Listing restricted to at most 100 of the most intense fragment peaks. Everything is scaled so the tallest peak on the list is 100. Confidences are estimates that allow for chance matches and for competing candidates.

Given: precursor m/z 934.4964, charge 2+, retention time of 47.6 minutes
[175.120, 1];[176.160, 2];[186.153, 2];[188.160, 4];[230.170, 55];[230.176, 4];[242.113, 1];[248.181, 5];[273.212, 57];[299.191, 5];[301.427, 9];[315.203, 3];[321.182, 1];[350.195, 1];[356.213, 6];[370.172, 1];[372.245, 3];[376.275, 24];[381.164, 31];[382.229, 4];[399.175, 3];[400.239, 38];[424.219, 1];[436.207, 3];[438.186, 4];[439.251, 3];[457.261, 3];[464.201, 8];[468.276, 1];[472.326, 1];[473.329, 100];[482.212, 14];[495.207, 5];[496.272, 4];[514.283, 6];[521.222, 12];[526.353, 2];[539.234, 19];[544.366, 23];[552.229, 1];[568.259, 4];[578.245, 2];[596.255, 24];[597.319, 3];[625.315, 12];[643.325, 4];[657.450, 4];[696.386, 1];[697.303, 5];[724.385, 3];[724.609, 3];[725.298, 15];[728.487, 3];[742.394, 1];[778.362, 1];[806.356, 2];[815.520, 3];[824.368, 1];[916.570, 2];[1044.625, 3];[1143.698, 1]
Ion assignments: y1 376.275, y2 473.329, y3 544.366, y4 657.450, y5 728.487, y6 815.520, y7 916.570, y9 1044.625, y10 1143.698, b1 381.164, b2 482.212, b3 539.234, b4 596.255, b5 725.298, b6 824.368, y3-H2O 526.353, b2-H2O 464.201, b3-H2O 521.222, b4-H2O 578.245, b6-H2O 806.356, a4 568.259, a5 697.303, whole tag 230.170
Top hit: (tmt)-C(triox)TGGEVGATSALAPK(tmt) 90%
Modified residues: a TMT 6/10/11-plex tag on the N-terminus, trioxidation on C1 and a TMT 6/10/11-plex tag on K15
Theoretical neutral mass: 1866.9763 Da
Precursor error: +1.1 ppm
From protein: Large ribosomal subunit protein uL11 (Rpl12, P35979)
Stretches of unproven order: G7-A8

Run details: The sample under study is from Mus musculus. Recorded for this sample: run type: fraction series; material: hippocampus; time: 12 months of age; extract: RIPA-insoluble fraction (8 M urea, 2% SDS); tmt mix: wild type and N40K transgenic; fraction: 35. Proteins were cut into peptides with trypsin. Instrument = Q Exactive HF; fragmentation = HCD.